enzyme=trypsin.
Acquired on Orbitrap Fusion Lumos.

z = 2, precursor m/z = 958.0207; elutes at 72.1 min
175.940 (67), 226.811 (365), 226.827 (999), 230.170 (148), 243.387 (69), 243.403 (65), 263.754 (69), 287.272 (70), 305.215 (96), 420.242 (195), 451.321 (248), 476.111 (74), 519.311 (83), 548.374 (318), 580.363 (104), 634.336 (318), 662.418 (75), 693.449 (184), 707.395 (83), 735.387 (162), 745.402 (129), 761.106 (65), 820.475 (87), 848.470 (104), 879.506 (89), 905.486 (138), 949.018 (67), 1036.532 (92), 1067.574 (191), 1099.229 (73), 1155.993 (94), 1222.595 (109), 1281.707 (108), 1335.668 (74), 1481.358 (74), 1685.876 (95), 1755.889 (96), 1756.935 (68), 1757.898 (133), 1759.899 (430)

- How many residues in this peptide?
  12 residues in total.

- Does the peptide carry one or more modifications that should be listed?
  Yes, the following: a TMTpro tag on the N-terminus and a TMTpro tag on K12.

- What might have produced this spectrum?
  (+304.21)-DVDTLGMADIEK(+304.21)
Reliability: 0.99

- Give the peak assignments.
  cleaved tag (305.215) | b1 (420.242) | y1 (451.321) | b2 (519.311) | y2 (580.363) | b3 (634.336) | y3 (693.449) | a4 (707.395) | b4 (735.387) | a5 (820.475) | b5 (848.470) | y5 (879.506) | b6 (905.486) | prec-H2O 2+ (949.018) | b7 (1036.532) | y7 (1067.574) | b9 (1222.595) | y9 (1281.707)

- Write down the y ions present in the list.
  y1, y2, y3, y5, y7 and y9.